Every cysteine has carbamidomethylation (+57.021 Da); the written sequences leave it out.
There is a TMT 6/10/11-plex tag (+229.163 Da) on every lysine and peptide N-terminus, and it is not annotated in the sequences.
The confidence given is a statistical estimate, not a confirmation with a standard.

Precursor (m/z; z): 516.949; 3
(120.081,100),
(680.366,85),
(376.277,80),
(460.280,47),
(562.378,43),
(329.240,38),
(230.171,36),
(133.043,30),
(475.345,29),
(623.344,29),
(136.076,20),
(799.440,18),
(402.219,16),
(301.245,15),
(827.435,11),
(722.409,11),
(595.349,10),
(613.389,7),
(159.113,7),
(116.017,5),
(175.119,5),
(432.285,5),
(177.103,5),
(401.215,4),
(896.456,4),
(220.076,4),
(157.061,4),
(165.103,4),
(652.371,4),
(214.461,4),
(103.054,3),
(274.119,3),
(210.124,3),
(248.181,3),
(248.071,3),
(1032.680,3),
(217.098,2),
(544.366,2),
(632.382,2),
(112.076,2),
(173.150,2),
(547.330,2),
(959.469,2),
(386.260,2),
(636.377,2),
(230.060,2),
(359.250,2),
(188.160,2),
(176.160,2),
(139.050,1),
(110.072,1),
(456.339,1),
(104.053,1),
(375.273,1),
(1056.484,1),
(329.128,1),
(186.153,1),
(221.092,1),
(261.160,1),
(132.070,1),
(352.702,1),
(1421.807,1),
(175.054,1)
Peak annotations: 376.277 -> y1 +K, 475.345 -> y2 +V, 562.378 -> y3 +S, 722.409 -> y4 +C, 329.240 -> b1 +V, 460.280 -> b2 +M, 623.344 -> b3 +Y, 680.366 -> b4 +G, 827.435 -> b5 +F, 359.250 -> y1-NH3, 544.366 -> y3-H2O, 352.702 -> y4-H2O++, 1056.484 -> b7-H2O, 301.245 -> a1, 432.285 -> a2, 595.349 -> a3, 652.371 -> a4, 799.440 -> a5, 220.076 -> int. CS-CO, 221.092 -> int. YG, 230.060 -> int. CS-H2O, 248.071 -> int. CS, 104.053 -> M immonium, 120.081 -> F immonium, 133.043 -> C(cam) immonium, 136.076 -> Y immonium, 230.171 -> cleaved tag
Ranking:
- VMYGFCSVK: 0.99
Modifications: only the fixed ones | Chemical formula: C65[13C]8H115N13[15N]2O17S2 | Calculated mass: 1547.8246 Da | Bond coverage: 8 of 8 | From protein: Drebrin (DBN1, Q16643) | Residues: 63-71 | Measured neutral mass: 1547.825 Da

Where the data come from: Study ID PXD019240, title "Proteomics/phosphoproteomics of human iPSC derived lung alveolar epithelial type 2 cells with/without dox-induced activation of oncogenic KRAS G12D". The sample originates from Homo sapiens. Sample conditions: strain: iPSC line with NKX2-1 GFP and SFTPC tdTomato reporters; material: iPSC-derived alveolar epithelial type 2 cells; genotype: doxycycline-inducible KRAS G12D in AAVS1; extract: whole proteome; tmt mix: doxycycline vs vehicle. Proteins were cut into peptides with trypsin. Run on Q Exactive HF-X. These are deconvoluted peaks, so an ion of higher charge, the precursor included, can appear at its 1+ m/z.